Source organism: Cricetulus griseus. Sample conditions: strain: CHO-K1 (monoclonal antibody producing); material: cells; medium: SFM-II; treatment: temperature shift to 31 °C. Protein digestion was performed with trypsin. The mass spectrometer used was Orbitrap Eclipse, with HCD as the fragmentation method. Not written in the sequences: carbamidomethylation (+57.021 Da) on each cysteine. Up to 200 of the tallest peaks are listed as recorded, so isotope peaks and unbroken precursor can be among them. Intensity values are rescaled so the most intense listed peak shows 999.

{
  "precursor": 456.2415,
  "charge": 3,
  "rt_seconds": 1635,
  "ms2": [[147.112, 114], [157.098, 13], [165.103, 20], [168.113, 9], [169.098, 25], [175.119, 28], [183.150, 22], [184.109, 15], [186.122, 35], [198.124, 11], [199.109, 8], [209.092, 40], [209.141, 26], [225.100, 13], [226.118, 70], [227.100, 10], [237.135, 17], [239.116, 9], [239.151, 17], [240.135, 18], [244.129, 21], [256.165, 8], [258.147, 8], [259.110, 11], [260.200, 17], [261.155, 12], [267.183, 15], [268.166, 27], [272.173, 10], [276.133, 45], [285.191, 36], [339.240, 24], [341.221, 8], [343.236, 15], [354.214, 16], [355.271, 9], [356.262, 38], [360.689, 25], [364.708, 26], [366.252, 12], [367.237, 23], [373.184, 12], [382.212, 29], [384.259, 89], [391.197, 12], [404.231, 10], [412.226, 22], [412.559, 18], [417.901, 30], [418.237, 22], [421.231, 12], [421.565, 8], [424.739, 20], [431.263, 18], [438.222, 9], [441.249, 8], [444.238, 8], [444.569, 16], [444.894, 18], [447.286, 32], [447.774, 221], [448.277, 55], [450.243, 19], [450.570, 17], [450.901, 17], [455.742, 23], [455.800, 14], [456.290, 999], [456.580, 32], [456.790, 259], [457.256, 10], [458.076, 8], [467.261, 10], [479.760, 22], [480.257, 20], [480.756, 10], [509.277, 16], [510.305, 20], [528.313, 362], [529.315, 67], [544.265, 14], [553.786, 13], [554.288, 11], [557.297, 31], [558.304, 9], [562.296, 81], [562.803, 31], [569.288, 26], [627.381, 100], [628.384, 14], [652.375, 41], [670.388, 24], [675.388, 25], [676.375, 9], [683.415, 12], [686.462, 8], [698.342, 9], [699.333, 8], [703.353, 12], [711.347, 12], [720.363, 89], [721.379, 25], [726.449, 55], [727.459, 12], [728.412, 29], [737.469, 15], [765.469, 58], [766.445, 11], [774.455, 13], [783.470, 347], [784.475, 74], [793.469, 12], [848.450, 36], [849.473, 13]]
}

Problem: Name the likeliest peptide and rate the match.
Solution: DKFQKPNTFNK
Probability: 99%

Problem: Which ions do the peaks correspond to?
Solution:
147.112	y(1)
226.118	b(2)-H2O
227.100	b(2)-NH3
244.129	b(2)
261.155	y(2)
360.689	y(6)++
373.184	b(3)-H2O
391.197	b(3)
417.901	y(10)+++
418.237	y(10)+++ 13C
424.739	y(7)++
450.243	prec-H2O+++
450.570	prec-NH3+++
450.901	prec-NH3+++ 13C
479.760	y(8)-H2O++
509.277	y(4)
553.786	b(9)++
554.288	b(9)++ 13C
562.296	y(9)++
562.803	y(9)++ 13C
703.353	y(6)-NH3
720.363	y(6)
848.450	y(7)
Apparently also in the isolation window: KGVVPGGGLK [z=2] - b(2) 186.122, b(3) 285.191, b(4) 384.259, y(5) 431.263, y(6) 528.313, y(7) 627.381, b(8) 652.375, y(8) 726.449, y(9) 783.470